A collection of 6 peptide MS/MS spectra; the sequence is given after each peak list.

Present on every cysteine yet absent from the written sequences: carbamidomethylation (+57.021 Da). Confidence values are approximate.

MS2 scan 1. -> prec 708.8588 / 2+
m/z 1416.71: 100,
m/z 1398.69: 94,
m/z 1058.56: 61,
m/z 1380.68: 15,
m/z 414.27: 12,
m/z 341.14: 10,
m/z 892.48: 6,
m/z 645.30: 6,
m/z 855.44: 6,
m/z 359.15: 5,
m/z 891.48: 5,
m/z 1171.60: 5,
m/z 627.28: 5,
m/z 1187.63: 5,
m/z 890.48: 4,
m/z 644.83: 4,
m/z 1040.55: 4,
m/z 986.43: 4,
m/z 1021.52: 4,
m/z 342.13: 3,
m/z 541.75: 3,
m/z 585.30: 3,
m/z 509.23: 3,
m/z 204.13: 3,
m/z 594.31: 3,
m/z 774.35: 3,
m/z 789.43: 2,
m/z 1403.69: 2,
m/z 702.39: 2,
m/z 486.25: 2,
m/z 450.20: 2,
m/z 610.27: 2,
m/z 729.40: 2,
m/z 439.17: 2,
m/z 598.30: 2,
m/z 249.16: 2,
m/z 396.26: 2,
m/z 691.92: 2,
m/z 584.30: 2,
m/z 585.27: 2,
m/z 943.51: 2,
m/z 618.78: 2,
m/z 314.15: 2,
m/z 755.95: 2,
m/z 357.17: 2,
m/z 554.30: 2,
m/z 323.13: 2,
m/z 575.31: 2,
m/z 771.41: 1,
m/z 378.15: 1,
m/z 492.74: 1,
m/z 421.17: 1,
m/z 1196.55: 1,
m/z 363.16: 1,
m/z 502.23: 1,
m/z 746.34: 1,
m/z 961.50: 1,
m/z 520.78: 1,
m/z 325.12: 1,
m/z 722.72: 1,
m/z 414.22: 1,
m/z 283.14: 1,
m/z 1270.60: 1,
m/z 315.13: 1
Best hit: QTEPATSKCPIGK
Confidence in the match: firm, 99%
Competing matches: -
Marked peaks:
mz,ion
204.13,y2
341.14,b3-H2O
342.13,b3-NH3
359.15,b3
396.26,y4-H2O
414.27,y4
439.17,b4-NH3
502.23,b9²⁺
509.23,b5-H2O
520.78,y10-H2O²⁺
541.75,b10-H2O²⁺
585.30,y11-H2O²⁺
594.31,y11²⁺
627.28,b12-NH3²⁺
644.83,y12²⁺
645.30,int PATSKC
702.39,y6
771.41,y7-H2O
789.43,y7
890.48,y8
943.51,y9-H2O
961.50,y9
986.43,b9-NH3
1040.55,y10-H2O
1058.56,y10
1196.55,b11-NH3
1270.60,b12
1416.71,precursor

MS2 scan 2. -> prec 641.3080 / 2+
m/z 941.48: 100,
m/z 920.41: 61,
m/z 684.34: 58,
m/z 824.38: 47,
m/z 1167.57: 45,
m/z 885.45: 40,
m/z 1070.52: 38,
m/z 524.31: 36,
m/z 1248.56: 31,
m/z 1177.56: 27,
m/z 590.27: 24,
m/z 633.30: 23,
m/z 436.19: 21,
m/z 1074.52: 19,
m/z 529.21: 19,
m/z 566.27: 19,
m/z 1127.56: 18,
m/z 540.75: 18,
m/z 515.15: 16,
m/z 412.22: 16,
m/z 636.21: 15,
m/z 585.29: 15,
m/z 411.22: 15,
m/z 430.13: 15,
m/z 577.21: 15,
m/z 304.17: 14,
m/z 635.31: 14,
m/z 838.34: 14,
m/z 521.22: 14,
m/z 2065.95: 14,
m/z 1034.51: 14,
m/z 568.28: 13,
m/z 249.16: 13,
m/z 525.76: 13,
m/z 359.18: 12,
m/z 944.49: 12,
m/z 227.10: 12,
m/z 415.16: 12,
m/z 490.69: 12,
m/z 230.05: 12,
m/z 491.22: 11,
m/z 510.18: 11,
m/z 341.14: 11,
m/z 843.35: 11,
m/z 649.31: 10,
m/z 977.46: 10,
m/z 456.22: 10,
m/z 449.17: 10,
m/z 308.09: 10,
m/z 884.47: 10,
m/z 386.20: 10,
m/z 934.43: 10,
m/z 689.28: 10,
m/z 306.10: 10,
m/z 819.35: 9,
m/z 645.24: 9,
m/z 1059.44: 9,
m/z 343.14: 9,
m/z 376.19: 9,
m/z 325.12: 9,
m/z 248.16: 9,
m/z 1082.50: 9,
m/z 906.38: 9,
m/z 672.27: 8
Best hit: NPEGSICLYTK
Confidence in the match: firm, 99%
Competing matches: -
Marked peaks:
mz,ion
248.16,y2
341.14,b3
411.22,y3
524.31,y4
684.34,y5
941.48,y8
1070.52,y9
1167.57,y10

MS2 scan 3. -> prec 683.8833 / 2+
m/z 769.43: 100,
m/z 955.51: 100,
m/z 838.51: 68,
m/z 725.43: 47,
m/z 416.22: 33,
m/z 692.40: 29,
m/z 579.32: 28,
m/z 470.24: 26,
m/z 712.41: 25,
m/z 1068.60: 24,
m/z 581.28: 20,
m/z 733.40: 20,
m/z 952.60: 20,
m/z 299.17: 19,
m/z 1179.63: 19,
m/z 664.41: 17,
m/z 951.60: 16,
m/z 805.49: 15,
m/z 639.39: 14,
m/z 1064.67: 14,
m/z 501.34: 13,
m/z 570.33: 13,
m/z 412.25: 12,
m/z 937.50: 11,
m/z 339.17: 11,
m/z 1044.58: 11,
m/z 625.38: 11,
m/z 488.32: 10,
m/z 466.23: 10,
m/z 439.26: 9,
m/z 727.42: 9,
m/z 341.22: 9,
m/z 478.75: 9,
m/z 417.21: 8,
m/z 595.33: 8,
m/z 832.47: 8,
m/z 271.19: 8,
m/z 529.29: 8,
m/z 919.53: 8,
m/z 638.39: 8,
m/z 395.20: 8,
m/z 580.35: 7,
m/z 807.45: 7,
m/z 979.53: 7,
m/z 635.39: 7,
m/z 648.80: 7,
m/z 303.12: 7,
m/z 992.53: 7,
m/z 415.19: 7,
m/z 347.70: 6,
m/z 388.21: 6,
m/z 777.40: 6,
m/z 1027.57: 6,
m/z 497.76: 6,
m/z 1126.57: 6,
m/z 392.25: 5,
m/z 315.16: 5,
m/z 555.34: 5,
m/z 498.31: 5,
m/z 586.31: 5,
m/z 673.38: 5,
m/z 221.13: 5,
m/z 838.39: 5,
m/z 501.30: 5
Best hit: LGQLWGSHLISR
Confidence in the match: firm, 99%
Competing matches: -
Marked peaks:
mz,ion
299.17,b3
347.70,y6-H2O²⁺
395.20,int GSHL
412.25,b4
488.32,y4
625.38,y5
712.41,y6
769.43,y7
937.50,y8-H2O
955.51,y8
992.53,b9
1068.60,y9
1179.63,y10-NH3

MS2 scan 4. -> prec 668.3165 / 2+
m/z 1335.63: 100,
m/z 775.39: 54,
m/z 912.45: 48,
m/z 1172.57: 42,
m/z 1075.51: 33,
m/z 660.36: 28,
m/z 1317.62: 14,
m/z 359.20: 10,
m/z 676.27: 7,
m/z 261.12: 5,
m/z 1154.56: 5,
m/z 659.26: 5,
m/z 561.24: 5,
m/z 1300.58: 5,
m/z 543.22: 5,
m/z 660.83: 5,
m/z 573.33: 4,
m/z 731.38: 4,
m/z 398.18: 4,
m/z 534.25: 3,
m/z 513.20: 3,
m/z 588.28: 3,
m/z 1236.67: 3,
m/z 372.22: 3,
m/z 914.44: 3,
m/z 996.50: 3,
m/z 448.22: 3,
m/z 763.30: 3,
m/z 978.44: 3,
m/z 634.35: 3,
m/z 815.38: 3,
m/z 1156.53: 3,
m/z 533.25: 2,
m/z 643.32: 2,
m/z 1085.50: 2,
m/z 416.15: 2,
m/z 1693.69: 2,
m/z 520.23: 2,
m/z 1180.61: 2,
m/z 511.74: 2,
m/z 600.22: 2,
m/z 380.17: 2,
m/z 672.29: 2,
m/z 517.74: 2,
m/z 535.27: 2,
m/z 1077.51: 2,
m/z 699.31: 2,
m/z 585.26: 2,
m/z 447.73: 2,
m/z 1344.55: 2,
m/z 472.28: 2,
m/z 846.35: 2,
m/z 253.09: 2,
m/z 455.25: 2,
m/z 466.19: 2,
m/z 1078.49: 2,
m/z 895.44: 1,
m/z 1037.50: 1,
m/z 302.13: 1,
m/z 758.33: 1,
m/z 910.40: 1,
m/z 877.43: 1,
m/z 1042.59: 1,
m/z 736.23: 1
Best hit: YPYHDSTIPSR
Confidence in the match: firm, 99%
Competing matches: -
Marked peaks:
mz,ion
253.09,int HD
261.12,b2
359.20,y3
416.15,int YHD
447.73,y8-H2O²⁺
472.28,y4
533.25,a4
561.24,b4
573.33,y5
660.36,y6
676.27,b5
763.30,b6
775.39,y7
846.35,b7-H2O
912.45,y8
1075.51,y9
1154.56,y10-H2O
1172.57,y10
1335.63,precursor

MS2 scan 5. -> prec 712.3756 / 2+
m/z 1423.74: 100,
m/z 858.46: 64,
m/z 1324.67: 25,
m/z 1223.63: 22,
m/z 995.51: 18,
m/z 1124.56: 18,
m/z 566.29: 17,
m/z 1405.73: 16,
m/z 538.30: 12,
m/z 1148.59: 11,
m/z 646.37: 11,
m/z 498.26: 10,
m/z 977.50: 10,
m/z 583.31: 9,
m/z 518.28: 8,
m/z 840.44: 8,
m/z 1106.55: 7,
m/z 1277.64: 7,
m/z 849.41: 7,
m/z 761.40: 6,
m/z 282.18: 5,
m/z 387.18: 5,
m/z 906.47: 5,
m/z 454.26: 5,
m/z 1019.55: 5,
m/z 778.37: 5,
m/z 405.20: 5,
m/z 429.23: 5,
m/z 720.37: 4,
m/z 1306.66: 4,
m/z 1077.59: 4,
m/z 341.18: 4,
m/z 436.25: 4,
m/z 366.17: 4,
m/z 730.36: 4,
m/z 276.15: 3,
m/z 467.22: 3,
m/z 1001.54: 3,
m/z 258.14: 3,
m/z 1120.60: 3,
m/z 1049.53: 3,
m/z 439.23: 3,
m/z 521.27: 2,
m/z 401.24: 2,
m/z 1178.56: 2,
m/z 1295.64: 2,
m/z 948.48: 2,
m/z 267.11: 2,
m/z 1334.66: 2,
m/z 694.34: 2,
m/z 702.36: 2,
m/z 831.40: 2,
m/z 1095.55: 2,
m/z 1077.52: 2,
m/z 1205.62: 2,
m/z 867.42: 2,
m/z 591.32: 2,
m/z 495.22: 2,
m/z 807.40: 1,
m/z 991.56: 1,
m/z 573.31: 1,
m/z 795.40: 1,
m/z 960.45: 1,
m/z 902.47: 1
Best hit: VTVEHPDKLEEK
Confidence in the match: firm, 99%
Competing matches: -
Marked peaks:
mz,ion
258.14,y2-H2O
267.11,int EH
276.15,y2
282.18,b3-H2O
366.17,int VEH
387.18,y3-H2O
401.24,a4
405.20,y3
429.23,b4
454.26,int PDKL
467.22,int TVEH
498.26,y8²⁺
518.28,y4
538.30,a5
566.29,b5
583.31,int PDKLE
646.37,y5
761.40,y6
778.37,b7
840.44,y7-H2O
858.46,y7
906.47,b8
977.50,y8-H2O
991.56,a9
995.51,y8
1001.54,b9-H2O
1019.55,b9
1106.55,y9-H2O
1120.60,a10
1124.56,y9
1148.59,b10
1205.62,y10-H2O
1223.63,y10
1277.64,b11
1306.66,y11-H2O
1324.67,y11
1423.74,precursor

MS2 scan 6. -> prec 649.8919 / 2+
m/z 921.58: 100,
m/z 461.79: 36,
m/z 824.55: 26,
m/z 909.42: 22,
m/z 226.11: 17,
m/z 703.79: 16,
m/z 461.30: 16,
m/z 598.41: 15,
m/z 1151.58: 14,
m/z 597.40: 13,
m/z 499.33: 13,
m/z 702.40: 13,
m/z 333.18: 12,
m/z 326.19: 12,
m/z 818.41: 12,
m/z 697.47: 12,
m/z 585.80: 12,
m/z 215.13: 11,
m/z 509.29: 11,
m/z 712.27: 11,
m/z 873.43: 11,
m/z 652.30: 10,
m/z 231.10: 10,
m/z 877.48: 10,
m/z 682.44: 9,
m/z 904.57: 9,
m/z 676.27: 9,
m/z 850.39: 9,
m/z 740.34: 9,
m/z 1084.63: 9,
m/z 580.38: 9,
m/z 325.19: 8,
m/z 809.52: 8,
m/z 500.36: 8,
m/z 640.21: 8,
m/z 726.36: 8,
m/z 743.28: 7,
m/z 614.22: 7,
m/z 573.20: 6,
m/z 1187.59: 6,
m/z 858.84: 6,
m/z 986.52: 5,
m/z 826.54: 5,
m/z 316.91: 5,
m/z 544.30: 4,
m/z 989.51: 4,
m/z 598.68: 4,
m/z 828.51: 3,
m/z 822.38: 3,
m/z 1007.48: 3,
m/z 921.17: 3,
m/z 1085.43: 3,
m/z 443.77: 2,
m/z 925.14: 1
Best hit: TLYPQVVPLIR
Confidence in the match: good, 90%
Competing matches: -
Marked peaks:
mz,ion
215.13,b2
325.19,int PQV
461.30,y8²⁺
580.38,y5-NH3
597.40,y5
921.58,y8
1084.63,y9

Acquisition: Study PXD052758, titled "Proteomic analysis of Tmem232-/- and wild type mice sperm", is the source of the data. The sample material stems from Mus musculus. Digestion protease: trypsin. The instrument was timsTOF Pro. Note that fragments of known charge are reported as if singly charged.